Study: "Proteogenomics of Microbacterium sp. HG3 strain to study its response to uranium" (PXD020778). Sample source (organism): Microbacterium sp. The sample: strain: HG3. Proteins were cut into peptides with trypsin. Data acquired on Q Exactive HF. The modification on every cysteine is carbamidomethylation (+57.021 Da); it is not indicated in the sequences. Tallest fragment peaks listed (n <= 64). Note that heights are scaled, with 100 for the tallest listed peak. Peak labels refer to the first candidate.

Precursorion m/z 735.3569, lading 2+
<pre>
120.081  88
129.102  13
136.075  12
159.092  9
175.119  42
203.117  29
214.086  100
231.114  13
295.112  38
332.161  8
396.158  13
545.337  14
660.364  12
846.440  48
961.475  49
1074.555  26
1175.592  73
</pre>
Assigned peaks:
| m/z | ion |
|---|---|
| 175.119 | y1 +R |
| 545.337 | y4 +EKI |
| 660.364 | y5 +D |
| 846.440 | y6 +W |
| 961.475 | y7 +D |
| 1074.555 | y8 +L |
| 1175.592 | y9 +T |
| 295.112 | b2 +FM[Oxidation] |
| 396.158 | b3 +T |
| 231.114 | b2-CH4SO |
| 332.161 | b3-CH4SO |
| 120.081 | Imm-F |
| 159.092 | Imm-W |
Best match: FM[Oxidation]TLDWDEKIR
ID confidence: 0.99
Modified residues: oxidation on M2; Chemical formula: C66H100N16O20S; Intensity explained: 74%; Precursor neutral mass: 1468.699 Da; Stretches of unproven order: F1-M2, E8-I10